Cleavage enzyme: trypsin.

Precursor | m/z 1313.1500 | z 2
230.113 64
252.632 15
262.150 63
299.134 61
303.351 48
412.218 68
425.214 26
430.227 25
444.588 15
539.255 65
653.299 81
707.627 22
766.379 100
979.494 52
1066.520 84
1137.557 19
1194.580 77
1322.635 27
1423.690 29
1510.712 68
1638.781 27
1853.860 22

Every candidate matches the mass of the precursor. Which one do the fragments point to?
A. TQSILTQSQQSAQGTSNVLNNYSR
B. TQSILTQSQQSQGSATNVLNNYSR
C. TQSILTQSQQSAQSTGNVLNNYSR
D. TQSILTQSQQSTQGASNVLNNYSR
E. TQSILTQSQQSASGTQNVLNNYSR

TQSILTQSQQSTQGASNVLNNYSR, choice D. b and y ion matches: 13 for A, 12 for B, 13 for C, 16 for D and 12 for E.

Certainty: 0.99
Peak labels: 262.150 = y2; 425.214 = y3; 539.255 = y4; 653.299 = y5; 766.379 = y6; 979.494 = y8; 1066.520 = y9; 1137.557 = y10; 1194.580 = y11; 1322.635 = y12; 1423.690 = y13; 1510.712 = y14; 1638.781 = y15; 1853.860 = y17; 230.113 = b2; 430.227 = b4; 299.134 = b3-H2O; 412.218 = b4-H2O